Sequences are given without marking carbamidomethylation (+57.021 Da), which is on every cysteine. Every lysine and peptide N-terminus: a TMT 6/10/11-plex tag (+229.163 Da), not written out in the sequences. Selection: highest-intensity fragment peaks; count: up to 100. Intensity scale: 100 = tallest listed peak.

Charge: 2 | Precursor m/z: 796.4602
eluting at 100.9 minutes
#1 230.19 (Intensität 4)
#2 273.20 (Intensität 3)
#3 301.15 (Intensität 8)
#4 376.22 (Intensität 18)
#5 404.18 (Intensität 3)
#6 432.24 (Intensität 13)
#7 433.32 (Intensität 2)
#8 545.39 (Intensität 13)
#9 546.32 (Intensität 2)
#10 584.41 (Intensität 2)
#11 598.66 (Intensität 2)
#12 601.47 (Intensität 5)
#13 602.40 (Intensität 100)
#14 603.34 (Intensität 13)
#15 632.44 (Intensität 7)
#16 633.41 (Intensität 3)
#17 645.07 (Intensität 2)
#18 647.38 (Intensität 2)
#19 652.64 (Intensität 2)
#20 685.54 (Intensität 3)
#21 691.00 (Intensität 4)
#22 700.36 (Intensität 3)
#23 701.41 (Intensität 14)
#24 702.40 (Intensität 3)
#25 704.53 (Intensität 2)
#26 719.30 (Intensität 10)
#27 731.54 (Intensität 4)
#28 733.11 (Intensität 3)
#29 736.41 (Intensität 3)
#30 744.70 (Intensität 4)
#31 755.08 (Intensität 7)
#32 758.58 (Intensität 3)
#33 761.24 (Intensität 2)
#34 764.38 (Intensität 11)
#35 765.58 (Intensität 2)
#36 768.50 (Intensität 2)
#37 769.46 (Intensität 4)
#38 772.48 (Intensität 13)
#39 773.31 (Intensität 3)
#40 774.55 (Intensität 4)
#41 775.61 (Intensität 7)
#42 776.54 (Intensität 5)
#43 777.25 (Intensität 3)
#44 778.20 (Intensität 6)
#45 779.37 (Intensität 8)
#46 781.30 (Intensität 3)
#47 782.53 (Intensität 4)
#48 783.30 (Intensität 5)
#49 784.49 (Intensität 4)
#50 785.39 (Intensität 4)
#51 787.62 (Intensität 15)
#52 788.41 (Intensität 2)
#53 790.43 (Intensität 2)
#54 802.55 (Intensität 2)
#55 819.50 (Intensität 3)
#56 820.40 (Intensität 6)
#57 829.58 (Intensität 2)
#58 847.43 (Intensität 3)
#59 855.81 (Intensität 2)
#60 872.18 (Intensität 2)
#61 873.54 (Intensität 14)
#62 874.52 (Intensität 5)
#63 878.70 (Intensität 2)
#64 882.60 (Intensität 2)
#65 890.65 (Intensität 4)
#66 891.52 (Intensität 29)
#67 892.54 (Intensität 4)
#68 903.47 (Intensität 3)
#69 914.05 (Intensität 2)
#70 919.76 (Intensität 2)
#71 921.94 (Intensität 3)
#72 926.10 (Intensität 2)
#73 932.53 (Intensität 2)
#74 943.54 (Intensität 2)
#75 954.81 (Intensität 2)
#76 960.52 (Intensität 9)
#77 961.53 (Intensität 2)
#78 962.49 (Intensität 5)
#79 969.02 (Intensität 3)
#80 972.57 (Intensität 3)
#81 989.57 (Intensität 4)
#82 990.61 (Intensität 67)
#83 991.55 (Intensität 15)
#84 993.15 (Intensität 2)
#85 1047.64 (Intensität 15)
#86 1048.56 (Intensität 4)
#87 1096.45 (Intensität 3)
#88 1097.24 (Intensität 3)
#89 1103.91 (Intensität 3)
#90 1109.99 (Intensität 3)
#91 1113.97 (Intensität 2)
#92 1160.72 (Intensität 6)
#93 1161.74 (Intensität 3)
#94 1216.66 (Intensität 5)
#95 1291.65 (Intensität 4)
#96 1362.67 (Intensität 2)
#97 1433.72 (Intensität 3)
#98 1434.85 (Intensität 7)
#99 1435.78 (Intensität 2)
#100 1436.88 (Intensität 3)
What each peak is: y1 = 376.22; y3 = 602.40; y4 = 701.41; y5 = 772.48; y6 = 873.54; y7 = 960.52; y8 = 1047.64; y9 = 1160.72; y10 = 1291.65; b1 = 301.15; b2 = 432.24; b3 = 545.39; b4 = 632.44; b5 = 719.30; b6 = 820.40; b7 = 891.52; b8 = 990.61; b10 = 1216.66; y3-H2O = 584.41; y7-NH3 = 943.54; b8-H2O = 972.57; a1 = 273.20; a2 = 404.18; precursor-H2O++ = 787.62; b2 isotope = 433.32; b3 isotope = 546.32; y3 isotope = 603.34; b4 isotope = 633.41; y4 isotope = 702.40; y5 isotope = 773.31; y6 isotope = 874.52; b7 isotope = 892.54; y7 isotope = 961.53; b8 isotope = 991.55; y8 isotope = 1048.56; y9 isotope = 1161.74
Best hit: AMLSSTAVPEK
Confidence: 0.99
Could also be: none in contention
Mods: only the fixed ones; Monoisotopic mass: 1590.9057 Da; Explained intensity: 67%; Bond coverage: 9 of 10; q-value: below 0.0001; Protein's organism: Homo sapiens

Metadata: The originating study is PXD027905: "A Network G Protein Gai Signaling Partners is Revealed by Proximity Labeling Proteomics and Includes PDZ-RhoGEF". The sample was taken from Homo sapiens. The digestion used trypsin. Instrument used: Orbitrap Fusion. Fragmentation used: CID. Fragment tolerance: 0.5 m/z.